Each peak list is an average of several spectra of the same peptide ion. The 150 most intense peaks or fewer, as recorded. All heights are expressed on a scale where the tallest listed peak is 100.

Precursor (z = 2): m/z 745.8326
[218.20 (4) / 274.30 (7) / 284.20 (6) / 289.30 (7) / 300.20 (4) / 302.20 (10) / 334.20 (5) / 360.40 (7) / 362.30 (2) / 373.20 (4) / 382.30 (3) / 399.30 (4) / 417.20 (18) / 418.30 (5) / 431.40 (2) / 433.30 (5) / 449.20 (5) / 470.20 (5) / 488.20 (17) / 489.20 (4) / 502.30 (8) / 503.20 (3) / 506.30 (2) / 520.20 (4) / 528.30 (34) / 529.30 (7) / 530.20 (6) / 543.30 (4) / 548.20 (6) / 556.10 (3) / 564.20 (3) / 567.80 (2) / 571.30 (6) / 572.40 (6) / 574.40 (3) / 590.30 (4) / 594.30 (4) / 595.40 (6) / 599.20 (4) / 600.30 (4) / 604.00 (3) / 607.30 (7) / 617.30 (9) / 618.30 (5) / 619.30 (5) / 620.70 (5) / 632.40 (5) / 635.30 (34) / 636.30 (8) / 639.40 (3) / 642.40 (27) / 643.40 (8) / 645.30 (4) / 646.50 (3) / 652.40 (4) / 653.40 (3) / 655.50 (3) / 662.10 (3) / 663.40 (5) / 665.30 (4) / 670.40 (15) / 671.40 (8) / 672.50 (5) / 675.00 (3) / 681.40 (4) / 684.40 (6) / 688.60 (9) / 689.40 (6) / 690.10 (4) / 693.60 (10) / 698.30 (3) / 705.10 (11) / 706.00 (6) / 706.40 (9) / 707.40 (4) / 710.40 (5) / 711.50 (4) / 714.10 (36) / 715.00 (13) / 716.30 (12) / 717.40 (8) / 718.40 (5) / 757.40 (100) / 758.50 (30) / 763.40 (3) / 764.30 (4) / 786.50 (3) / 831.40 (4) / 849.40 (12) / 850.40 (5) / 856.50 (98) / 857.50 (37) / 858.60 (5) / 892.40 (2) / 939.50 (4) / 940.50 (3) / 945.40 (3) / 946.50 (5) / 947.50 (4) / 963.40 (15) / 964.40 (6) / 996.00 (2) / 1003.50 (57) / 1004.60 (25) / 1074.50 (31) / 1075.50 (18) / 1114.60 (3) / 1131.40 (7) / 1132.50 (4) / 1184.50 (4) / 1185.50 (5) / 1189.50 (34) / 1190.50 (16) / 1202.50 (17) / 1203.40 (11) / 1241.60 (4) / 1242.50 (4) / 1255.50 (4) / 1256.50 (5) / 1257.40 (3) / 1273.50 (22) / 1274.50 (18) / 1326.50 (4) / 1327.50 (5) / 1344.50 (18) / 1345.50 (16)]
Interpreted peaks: 218.20 [y2], 284.20 [b2-H2O], 289.30 [y3], 302.20 [b2], 417.20 [b3], 418.30 [b3 isotope], 431.40 [y5], 470.20 [b4-H2O], 488.20 [b4], 489.20 [b4 isotope], 502.30 [y10++], 528.30 [y6], 529.30 [y6 isotope], 607.30 [a5], 617.30 [b5-H2O], 635.30 [b5], 636.30 [b5 isotope], 642.40 [y7], 643.40 [y7 isotope], 688.60 [y13++], 706.40 [a6], 716.30 [b6-H2O], 757.40 [y8], 758.50 [y8 isotope], 831.40 [b7-H2O], 849.40 [b7], 850.40 [b7 isotope], 856.50 [y9], 857.50 [y9 isotope], 945.40 [b8-H2O], 963.40 [b8], 964.40 [b8 isotope], 1003.50 [y10], 1004.60 [y10 isotope], 1074.50 [y11], 1075.50 [y11 isotope], 1131.40 [b10], 1132.50 [b10 isotope], 1184.50 [b11-H2O], 1185.50 [b11-NH3], 1189.50 [y12], 1190.50 [y12 isotope], 1202.50 [b11], 1203.40 [b11 isotope], 1255.50 [b12-H2O], 1256.50 [b12-NH3], 1257.40 [b12-NH3 isotope], 1273.50 [b12], 1274.50 [b12 isotope], 1326.50 [b13-H2O], 1327.50 [b13-NH3], 1344.50 [b13], 1345.50 [b13 isotope]
Putative peptide: DWDAM[+15.9949]VDNPAAAAK (firm, 99%)
Calculated monoisotopic mass: 1489.6507 Da; Explained intensity: 70%; Cleavages seen: 13 of 13; Source protein: Regulator of RpoS (rssB, P0AEV1); Taxon: Escherichia coli; Residues whose order the peaks leave open: none

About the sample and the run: This one is from Escherichia coli. The data were collected using CID fragmentation. Fragment tolerance: 0.5 m/z.